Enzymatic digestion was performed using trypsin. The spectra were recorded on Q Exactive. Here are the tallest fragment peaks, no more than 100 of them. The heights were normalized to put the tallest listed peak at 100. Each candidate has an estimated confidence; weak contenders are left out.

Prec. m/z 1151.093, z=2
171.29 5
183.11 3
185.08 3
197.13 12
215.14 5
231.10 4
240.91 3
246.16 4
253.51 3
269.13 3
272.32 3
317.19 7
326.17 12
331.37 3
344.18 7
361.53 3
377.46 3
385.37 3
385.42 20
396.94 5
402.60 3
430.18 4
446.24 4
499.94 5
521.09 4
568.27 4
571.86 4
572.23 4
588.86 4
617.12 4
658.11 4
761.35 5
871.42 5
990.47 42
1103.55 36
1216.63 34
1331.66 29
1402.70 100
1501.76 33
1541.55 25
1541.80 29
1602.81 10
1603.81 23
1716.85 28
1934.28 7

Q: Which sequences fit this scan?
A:
1. ITELQNTVADLLTQWEEAAR [99%]

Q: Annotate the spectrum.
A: 197.13 is b2-H2O, 215.14 is b2, 231.10 is internal TE, 246.16 is y2, 317.19 is y3, 326.17 is b3-H2O, 344.18 is b3, 446.24 is y4, 761.35 is y6, 990.47 is y8, 1103.55 is y9, 1216.63 is y10, 1331.66 is y11, 1402.70 is y12, 1501.76 is y13, 1602.81 is y14, 1716.85 is y15

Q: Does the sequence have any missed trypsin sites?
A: Zero missed sites.